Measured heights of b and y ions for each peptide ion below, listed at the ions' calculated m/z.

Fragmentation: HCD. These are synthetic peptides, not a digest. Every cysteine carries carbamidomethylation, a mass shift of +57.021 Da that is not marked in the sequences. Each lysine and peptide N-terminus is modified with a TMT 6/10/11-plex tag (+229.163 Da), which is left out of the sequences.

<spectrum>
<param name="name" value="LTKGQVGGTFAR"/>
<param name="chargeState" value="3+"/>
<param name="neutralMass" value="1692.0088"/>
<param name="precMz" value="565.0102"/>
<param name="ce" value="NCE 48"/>
<mz_values>175.119 246.156 343.254 393.224 401.284 429.794 444.302 493.824 543.358 551.294 571.869 600.379 608.315 625.364 650.903 675.888 707.383 759.956 835.442 892.464 986.640</mz_values>
<intensity_values>100 11 33 8 11 12 13 41 9 6 11 17 14 2 3 3 7 1 3 11 1</intensity_values>
<assignment>"y1" "y2" "b1" "y3" "b3 2+" "b4 2+" "b2" "b5 2+" "b6 2+" "y5" "b7 2+" "b8 2+" "y6" "y10 2+" "b9 2+" "y11 2+" "y7" "b11 2+" "y8" "y9" "b5"</assignment>
</spectrum>

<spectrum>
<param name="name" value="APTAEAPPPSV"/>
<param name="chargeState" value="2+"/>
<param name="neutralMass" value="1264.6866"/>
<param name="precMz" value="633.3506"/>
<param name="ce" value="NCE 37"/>
<mz_values>205.118 301.207 302.171 398.260 399.224 496.277 499.308 570.345 699.387 770.425 867.477</mz_values>
<intensity_values>6 37 32 2 100 59 11 25 93 80 4</intensity_values>
<assignment>"y2" "b1" "y3" "b2" "y4" "y5" "b3" "b4" "b5" "b6" "b7"</assignment>
</spectrum>

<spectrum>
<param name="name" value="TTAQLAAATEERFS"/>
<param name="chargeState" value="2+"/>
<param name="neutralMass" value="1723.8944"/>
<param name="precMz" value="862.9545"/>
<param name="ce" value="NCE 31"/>
<mz_values>253.118 331.218 409.219 432.266 503.303 538.262 631.361 667.305 736.899 744.445 768.352 810.433 815.482 839.389 886.520 910.427 957.557 981.464 1058.604 1094.548 1187.647 1222.606 1293.643 1316.690 1394.691</mz_values>
<intensity_values>12 58 44 40 52 97 89 7 100 68 14 31 70 22 42 31 35 43 18 31 20 18 13 9 20</intensity_values>
<assignment>"y2" "b1" "y3" "b2" "b3" "y4" "b4" "y5" "b12 2+" "b5" "y6" "b13 2+" "b6" "y7" "b7" "y8" "b8" "y9" "b9" "y10" "b10" "y11" "y12" "b11" "y13"</assignment>
</spectrum>

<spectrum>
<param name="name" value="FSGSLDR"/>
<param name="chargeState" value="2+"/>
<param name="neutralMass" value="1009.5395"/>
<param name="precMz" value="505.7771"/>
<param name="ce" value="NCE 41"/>
<mz_values>175.119 290.146 377.239 403.230 464.271 490.262 521.292 547.283 608.324 634.315 721.408 836.435</mz_values>
<intensity_values>100 3 10 2 6 2 13 5 35 10 5 18</intensity_values>
<assignment>"y1" "y2" "b1" "y3" "b2" "y4" "b3" "y5" "b4" "y6" "b5" "b6"</assignment>
</spectrum>

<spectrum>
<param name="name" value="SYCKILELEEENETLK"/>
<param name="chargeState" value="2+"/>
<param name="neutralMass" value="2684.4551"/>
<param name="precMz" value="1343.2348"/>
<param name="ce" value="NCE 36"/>
<mz_values>317.202 376.276 480.266 489.360 590.407 640.296 719.450 797.949 833.493 862.471 926.992 962.536 984.013 997.554 1048.535 1091.578 1099.059 1110.638 1185.137 1220.621 1223.722 1333.705 1352.765 1462.747 1465.849 1575.832 1594.891 1688.916 1723.934</mz_values>
<intensity_values>11 100 6 39 36 10 15 11 19 8 11 18 12 52 15 21 8 39 10 23 29 15 40 16 16 16 12 5 7</intensity_values>
<assignment>"b1" "y1" "b2" "y2" "y3" "b3" "y4" "b9 2+" "y5" "b10 2+" "b11 2+" "y6" "b12 2+" "b4" "b13 2+" "y7" "b14 2+" "b5" "y15 2+" "y8" "b6" "y9" "b7" "y10" "b8" "y11" "b9" "y12" "b10"</assignment>
</spectrum>

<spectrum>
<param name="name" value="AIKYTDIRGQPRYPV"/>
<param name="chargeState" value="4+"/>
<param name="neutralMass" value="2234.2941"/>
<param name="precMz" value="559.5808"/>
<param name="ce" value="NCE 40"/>
<mz_values>215.139 301.207 378.202 386.278 414.291 467.810 473.962 486.772 518.334 535.656 543.314 568.007 575.847 631.356 816.436 911.512</mz_values>
<intensity_values>15 4 2 5 3 3 1 2 4 3 100 1 88 7 8 1</intensity_values>
<assignment>"y2" "b1" "y3" "b3 2+" "b2" "b4 2+" "b8 3+" "y8 2+" "b5 2+" "b10 3+" "y9 2+" "b11 3+" "b6 2+" "y5" "y7" "y13 2+"</assignment>
</spectrum>

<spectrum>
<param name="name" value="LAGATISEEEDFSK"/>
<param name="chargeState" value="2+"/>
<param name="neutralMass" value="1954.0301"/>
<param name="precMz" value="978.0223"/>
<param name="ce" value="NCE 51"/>
<mz_values>343.254 376.276 414.291 463.308 471.313 542.350 610.376 643.398 725.403 756.482 843.514</mz_values>
<intensity_values>100 19 61 11 88 55 6 24 1 3 3</intensity_values>
<assignment>"b1" "y1" "b2" "y2" "b3" "b4" "y3" "b5" "y4" "b6" "b7"</assignment>
</spectrum>

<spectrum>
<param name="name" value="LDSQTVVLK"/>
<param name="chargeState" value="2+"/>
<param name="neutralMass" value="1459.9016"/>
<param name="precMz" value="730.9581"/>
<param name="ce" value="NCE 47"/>
<mz_values>343.254 344.252 376.276 458.281 489.360 545.313 588.428 673.372 687.497 774.419 873.488 972.556</mz_values>
<intensity_values>60 6 96 100 43 31 22 56 7 57 25 9</intensity_values>
<assignment>"b1" "y4 2+" "y1" "b2" "y2" "b3" "y3" "b4" "y4" "b5" "b6" "b7"</assignment>
</spectrum>